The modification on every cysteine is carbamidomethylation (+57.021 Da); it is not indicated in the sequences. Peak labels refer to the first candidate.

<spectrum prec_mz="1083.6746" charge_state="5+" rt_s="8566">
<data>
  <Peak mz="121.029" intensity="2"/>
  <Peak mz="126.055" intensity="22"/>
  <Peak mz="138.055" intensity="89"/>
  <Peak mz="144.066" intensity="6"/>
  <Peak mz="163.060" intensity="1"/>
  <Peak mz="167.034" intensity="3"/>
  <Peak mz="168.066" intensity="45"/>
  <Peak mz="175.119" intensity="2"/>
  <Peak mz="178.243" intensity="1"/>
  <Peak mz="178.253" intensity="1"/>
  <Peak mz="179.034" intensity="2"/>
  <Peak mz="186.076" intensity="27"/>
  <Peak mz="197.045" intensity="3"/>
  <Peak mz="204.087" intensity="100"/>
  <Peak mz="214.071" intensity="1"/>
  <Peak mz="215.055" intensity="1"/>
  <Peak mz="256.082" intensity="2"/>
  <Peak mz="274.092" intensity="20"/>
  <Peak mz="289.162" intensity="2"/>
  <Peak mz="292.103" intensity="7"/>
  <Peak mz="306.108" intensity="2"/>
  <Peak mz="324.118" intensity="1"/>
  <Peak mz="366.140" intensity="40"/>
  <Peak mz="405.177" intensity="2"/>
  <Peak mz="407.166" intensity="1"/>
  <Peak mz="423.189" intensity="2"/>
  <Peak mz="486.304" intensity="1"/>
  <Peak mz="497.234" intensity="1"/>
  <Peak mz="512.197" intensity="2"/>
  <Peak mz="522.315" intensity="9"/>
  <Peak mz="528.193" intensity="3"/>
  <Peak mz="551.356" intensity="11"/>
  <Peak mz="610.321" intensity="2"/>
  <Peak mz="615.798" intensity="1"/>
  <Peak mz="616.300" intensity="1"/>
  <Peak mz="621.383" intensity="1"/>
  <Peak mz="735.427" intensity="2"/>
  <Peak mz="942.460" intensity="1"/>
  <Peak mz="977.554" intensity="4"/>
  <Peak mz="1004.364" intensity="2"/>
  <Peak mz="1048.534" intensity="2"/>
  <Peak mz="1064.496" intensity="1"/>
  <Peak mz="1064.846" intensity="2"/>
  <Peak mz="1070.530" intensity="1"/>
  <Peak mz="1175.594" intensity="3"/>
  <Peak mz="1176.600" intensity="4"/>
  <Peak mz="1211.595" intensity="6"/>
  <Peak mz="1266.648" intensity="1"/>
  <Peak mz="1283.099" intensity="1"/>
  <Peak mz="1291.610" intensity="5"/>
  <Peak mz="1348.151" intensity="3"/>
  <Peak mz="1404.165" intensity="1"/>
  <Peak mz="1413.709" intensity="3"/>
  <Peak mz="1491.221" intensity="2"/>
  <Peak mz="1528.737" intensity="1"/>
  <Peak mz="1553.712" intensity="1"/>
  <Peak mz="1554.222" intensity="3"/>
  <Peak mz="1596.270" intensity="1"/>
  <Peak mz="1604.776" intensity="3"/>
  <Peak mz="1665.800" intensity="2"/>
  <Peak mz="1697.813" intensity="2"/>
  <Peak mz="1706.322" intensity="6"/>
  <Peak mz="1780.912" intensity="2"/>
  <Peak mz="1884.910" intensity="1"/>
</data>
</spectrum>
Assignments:
175.119  y1
522.315  y4
621.383  y5
735.427  y6
977.554  y8
1266.648  y11
1413.709  y12
1528.737  y13
1665.800  y14
942.460  y16++
1048.534  y18++
1211.595  y21++
1291.610  y22++
1348.151  y23++
1491.221  y26++
1283.099  y22-NH3++
497.234  b5-NH3
610.321  b6-NH3
138.055  oxonium HexNAc fragment
144.066  oxonium HexNAc fragment
168.066  oxonium HexNAc-2H2O
186.076  oxonium HexNAc-H2O
204.087  oxonium HexNAc
274.092  oxonium NeuAc-H2O
292.103  oxonium NeuAc
366.140  oxonium HexHexNAc
512.197  oxonium HexHexNAcFuc
528.193  oxonium Hex2HexNAc
1604.776  Y0++
1706.322  Y1++
Call: INGTQICPNDLVAFHDFSSDLENVPHLR, glycosylated (about 2206 Da of glycan, composition uncertain) (fairly high)
Measured neutral mass: 5413.337 Da

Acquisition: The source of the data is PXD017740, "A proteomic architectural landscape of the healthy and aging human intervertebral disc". Origin (species): Homo sapiens. Conditions of this sample: material: intervertebral disc; extract: 4M guanidine hydrochloride extract, tryptic peptides; fraction: high pH reversed-phase fraction 2. Cleaved with trypsin. Instrument = Orbitrap Fusion Lumos; fragmentation = HCD.